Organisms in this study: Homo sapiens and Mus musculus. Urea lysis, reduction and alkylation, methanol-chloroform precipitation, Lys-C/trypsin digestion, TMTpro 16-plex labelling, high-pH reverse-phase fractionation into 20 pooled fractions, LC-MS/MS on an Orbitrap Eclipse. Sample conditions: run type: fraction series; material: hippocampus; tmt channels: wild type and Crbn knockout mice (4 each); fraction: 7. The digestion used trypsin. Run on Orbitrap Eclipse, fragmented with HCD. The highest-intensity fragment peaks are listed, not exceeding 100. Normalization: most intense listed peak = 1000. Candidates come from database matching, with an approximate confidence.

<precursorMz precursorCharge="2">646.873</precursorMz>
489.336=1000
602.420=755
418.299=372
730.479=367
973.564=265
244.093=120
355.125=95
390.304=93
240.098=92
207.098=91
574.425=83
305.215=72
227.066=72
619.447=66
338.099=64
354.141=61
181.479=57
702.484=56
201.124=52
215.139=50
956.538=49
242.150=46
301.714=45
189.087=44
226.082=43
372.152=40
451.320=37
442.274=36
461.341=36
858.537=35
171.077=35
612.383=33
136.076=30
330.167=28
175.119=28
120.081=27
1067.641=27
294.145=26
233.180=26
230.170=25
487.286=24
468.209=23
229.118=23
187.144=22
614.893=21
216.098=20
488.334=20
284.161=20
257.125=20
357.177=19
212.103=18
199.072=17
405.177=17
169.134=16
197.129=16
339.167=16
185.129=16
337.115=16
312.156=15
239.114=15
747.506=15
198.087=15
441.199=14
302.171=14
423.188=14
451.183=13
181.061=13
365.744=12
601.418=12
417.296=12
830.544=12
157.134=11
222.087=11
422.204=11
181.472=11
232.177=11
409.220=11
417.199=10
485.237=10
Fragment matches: 207.098 -> y2 +TS | 418.299 -> b1 +(tmtpro)-L | 489.336 -> b2 +A | 602.420 -> b3 +L | 730.479 -> b4 +Q | 858.537 -> b5 +Q | 973.564 -> b6 +D | 189.087 -> y2-H2O | 302.171 -> y3-H2O | 417.199 -> y4-H2O | 956.538 -> b6-NH3 | 390.304 -> a1 | 461.341 -> a2 | 574.425 -> a3 | 702.484 -> a4 | 830.544 -> a5 | 157.134 -> int AL-CO | 185.129 -> int AL | 187.144 -> int LT-CO | 197.129 -> int LT-H2O | 201.124 -> int DL-CO | 215.139 -> int LT | 216.098 -> int QD-CO | 229.118 -> int DL | 242.150 -> int LQ | 244.093 -> int QD | 257.125 -> int QQ | 312.156 -> int DLT-H2O | 330.167 -> int DLT | 357.177 -> int QDL | 372.152 -> int QQD | 485.237 -> int LQQD | 305.215 -> intact tag
Peptide matches: {"(tmtpro)-LALQQDLTS": "very high, 99%"}
Modified residues: a TMTpro tag on the N-terminus; Elemental formula: C50[13C]7H98N12[15N]2O19; Calculated monoisotopic mass: 1291.7308 Da; Intensity explained: 75%; Measured neutral mass: 1291.731 Da; Cleavage: one end was not made by the enzyme; Order taken from the database: T8-S9